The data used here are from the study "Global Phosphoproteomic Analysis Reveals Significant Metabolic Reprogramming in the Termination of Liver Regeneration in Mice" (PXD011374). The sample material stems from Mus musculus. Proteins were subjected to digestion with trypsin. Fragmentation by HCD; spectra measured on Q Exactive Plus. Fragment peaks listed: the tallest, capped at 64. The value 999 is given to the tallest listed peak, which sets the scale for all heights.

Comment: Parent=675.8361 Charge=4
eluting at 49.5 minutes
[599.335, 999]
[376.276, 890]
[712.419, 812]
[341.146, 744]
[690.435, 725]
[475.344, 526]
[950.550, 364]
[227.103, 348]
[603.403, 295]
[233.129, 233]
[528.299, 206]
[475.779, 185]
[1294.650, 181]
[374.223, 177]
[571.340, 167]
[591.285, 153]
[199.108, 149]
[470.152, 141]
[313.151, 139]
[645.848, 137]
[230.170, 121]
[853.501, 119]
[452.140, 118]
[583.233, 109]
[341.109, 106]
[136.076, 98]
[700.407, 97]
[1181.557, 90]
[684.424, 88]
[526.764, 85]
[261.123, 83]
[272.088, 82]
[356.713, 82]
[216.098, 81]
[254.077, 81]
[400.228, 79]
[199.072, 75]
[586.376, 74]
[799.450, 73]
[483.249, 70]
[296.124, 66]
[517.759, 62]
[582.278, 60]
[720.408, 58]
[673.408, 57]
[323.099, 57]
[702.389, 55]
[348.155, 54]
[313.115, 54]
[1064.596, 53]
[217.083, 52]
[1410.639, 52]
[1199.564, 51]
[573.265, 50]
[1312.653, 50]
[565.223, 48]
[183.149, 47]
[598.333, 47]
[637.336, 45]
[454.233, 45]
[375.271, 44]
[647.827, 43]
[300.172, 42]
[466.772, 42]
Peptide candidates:
* [TMT6plex]-GSPGALSS[Phospho]DSELPENPYSQVK[TMT6plex]: 0.50
* [TMT6plex]-GSPGALSSDS[Phospho]ELPENPYSQVK[TMT6plex]: 0.45
Too few site-determining ions to place the modification firmly.
Source protein: Cingulin (Cgn, P59242); Residues: 83-103; Protein's organism: Mus musculus
Peak annotations for the first candidate: 599.34 (b5); 376.28 (y1); 712.42 (b6); 341.15 (PEN internal); 690.44 (y4); 475.34 (y2); 950.55 (y6); 227.10 (PE internal); 603.40 (y3); 233.13 (PY-CO internal); 528.30 (b4); 475.78 (y6++); 374.22 (b2); 571.34 (a5); 199.11 (PE-CO internal); 313.15 (SPGA internal); 645.85 (y9++); 230.17 (tag ion); 853.50 (y5); 136.08 (Imm-Y); 684.42 (a6); 261.12 (PY internal); 216.10 (SQ internal); 199.07 (SE-H2O internal); 586.38 (y3-NH3); 799.45 (b7); 673.41 (y4-NH3); 702.39 (y10++); 348.16 (PYS internal); 1064.60 (y7); 217.08 (SE internal); 1410.64 (b12); 1199.56 (b11-H3PO4); 1312.65 (b12-H3PO4); 637.34 (y9-NH3++); 454.23 (LPEN internal); 466.77 (y6-H2O++)